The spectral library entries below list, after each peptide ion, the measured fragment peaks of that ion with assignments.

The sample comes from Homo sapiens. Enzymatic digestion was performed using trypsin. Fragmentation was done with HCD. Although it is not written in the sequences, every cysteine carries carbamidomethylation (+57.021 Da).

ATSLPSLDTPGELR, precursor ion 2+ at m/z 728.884
(101.072, 36)
(102.056, 44) = E immonium
(110.072, 103)
(120.081, 89)
(120.503, 39)
(129.103, 88)
(130.087, 35)
(136.076, 63)
(145.098, 40) = a2
(147.113, 72)
(155.082, 86) = b2-H2O
(157.097, 38) = int(PS-CO)
(159.092, 25)
(167.081, 29) = int(PS-H2O)
(171.077, 27) = int(TS-H2O)
(173.093, 88) = b2
(173.129, 73) = int(SL-CO)
(175.120, 115) = y1
(183.150, 32) = int(LP-CO)
(185.093, 78) = int(PS)
(187.144, 33)
(189.088, 32) = int(TS)
(201.124, 42) = int(SL)
(211.144, 29) = int(LP)
(215.140, 51)
(224.104, 277)
(242.114, 502) = b3-H2O
(243.110, 32)
(260.125, 106) = b3
(280.166, 44) = int(SLP-H2O)
(284.161, 93) = int(TSL-H2O)
(288.204, 88) = y2
(298.177, 25) = int(SLP)
(302.172, 24) = int(TSL)
(309.194, 26)
(310.177, 27)
(327.204, 104)
(337.187, 28)
(345.215, 77) = a4
(355.199, 116) = b4-H2O
(359.194, 85)
(373.211, 40) = b4
(413.205, 59) = int(PSLD)
(472.276, 31)
(496.241, 24)
(533.782, 49) = y10-H2O^2
(542.787, 289) = y10^2
(554.297, 26) = y5-NH3
(571.322, 145) = y5
(599.330, 29) = y11^2
(621.797, 39)
(628.350, 26)
(672.370, 285) = y6
(712.323, 23)
(787.397, 153) = y7
(799.430, 47)
(804.397, 26)
(830.426, 35)
(900.482, 85) = y8
(987.512, 135) = y9
(1066.558, 33) = y10-H2O
(1084.566, 999) = y10
(1155.650, 30)
(1284.691, 26) = y12
Probability: 99%

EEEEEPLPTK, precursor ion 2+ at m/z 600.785
(84.045, 277) = E-H2O immonium
(84.082, 233) = K-NH3 immonium
(86.097, 440) = L/I immonium
(101.072, 121)
(102.056, 406) = a1
(110.072, 202)
(112.087, 62)
(120.081, 71)
(128.071, 106)
(129.066, 59)
(129.103, 287) = y1-H2O
(130.087, 106) = y1-NH3
(136.076, 116)
(147.113, 252) = y1
(158.093, 58)
(167.082, 52)
(171.113, 72) = int(PT-CO)
(173.092, 55)
(175.120, 327)
(183.150, 80)
(185.092, 50)
(195.077, 134)
(199.108, 223) = int(PT)
(213.087, 244)
(215.139, 51)
(227.103, 228) = int(EP)
(228.135, 95)
(231.098, 208) = a2
(241.083, 605) = b2-H2O
(248.162, 94) = y2
(258.145, 45)
(259.093, 345) = b2
(272.173, 51)
(276.157, 46)
(326.172, 62)
(327.204, 170) = y3-H2O
(342.130, 57)
(345.214, 999) = y3
(352.115, 144)
(356.235, 55)
(370.125, 205) = b3-H2O
(374.214, 52)
(385.185, 71)
(388.206, 90)
(389.240, 64)
(455.215, 78)
(458.298, 51) = y4
(499.169, 57) = b4-H2O
(501.253, 67)
(503.260, 45)
(550.273, 45)
(555.351, 458) = y5
(622.264, 53)
(632.302, 114)
(635.281, 70)
(666.385, 124) = y6-H2O
(684.396, 77) = y6
(690.342, 48)
(711.406, 80)
(769.364, 66)
(775.403, 245)
(813.436, 90) = y7
(840.398, 52)
(942.478, 101) = y8
Probability: 99%